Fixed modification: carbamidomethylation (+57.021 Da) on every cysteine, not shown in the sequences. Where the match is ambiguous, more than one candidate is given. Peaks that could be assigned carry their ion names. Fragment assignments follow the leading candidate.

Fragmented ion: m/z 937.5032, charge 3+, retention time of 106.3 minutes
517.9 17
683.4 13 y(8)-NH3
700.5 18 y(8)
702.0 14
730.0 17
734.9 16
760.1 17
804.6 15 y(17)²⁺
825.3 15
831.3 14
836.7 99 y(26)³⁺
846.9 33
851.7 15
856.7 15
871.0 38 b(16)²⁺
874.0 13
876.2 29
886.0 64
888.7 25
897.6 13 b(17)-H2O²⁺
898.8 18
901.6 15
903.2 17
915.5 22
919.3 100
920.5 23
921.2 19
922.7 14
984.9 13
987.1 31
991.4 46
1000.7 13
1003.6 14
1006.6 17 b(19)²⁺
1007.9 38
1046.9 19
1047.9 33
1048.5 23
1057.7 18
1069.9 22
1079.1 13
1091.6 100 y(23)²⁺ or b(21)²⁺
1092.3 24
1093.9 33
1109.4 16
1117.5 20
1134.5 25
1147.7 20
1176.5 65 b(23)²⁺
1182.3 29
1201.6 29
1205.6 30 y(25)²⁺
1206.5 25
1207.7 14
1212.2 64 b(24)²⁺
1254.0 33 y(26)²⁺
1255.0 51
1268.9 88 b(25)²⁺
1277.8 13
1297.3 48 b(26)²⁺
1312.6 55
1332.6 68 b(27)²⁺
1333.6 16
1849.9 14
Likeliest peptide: [Carbamyl]-LFPDIPIGYSGHETGIAISVAAVALGAK [70%]

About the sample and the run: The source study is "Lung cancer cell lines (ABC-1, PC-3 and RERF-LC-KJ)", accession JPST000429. The specimen is from Homo sapiens. Label-free whole-proteome profiling of three human lung adenocarcinoma cell lines (ABC-1, PC-3 and RERF-LC-KJ). Each cell line appears to have been analysed in three runs, each split into numbered fractions. Experimental condition: strain: PC-3; material: cells; health: lung adenocarcinoma. Protease: trypsin. MS/MS on LTQ Orbitrap, fragmentation by CID. Fragment m/z values are accurate only to about 0.5.